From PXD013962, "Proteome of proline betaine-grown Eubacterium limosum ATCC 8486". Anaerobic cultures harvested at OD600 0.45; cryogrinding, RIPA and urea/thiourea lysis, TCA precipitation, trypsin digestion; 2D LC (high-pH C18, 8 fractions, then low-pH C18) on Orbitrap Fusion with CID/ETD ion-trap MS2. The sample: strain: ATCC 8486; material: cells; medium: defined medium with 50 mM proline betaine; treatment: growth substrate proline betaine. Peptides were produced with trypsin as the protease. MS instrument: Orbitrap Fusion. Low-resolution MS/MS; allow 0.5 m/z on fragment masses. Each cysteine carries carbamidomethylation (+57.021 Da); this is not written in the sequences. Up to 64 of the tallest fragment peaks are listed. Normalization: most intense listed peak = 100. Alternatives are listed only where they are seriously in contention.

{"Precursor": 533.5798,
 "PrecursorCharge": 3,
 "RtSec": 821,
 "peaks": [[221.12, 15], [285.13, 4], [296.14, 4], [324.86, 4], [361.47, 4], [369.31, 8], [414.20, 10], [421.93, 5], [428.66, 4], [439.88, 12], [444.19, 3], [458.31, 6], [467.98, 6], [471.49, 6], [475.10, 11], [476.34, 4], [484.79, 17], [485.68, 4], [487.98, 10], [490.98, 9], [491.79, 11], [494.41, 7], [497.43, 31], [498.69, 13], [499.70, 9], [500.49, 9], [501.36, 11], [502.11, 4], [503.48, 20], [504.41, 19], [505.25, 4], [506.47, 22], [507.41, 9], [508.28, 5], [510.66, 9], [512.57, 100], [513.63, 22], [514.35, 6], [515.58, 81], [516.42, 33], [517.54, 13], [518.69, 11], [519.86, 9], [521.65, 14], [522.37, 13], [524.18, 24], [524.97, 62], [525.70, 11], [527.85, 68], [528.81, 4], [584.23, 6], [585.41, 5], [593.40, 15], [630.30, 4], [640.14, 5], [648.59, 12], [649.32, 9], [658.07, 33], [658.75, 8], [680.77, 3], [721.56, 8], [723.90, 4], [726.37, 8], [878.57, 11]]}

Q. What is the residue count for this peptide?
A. It has 13 residues.

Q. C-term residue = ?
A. The residue is arginine (R).

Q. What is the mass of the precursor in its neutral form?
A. 1597.718 Da, calculated as (m/z − 1.00728) × 3.

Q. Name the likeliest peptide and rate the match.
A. M[Oxidation]HEAVHTEDKTER (99%)

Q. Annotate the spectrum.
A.
| m/z | ion |
|---|---|
| 285.13 | b2 |
| 324.86 | y5++ |
| 361.47 | b6++ |
| 414.20 | b3 |
| 439.88 | y7++ |
| 484.79 | y12+++ |
| 524.97 | b9-H2O++ |
| 527.85 | precursor-H2O+++ |
| 584.23 | b5 |
| 593.40 | y10++ |
| 648.59 | y5 or b11++ |
| 658.07 | y11++ |
| 721.56 | b6 |
| 726.37 | y12++ |
| 878.57 | y7 |

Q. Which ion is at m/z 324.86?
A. m/z 324.86 represents y5++, namely the last 5 residues (DKTER), charge 2+.

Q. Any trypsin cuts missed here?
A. 1, located after K10.

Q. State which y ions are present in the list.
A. y5, y7, y10, y11 and y12.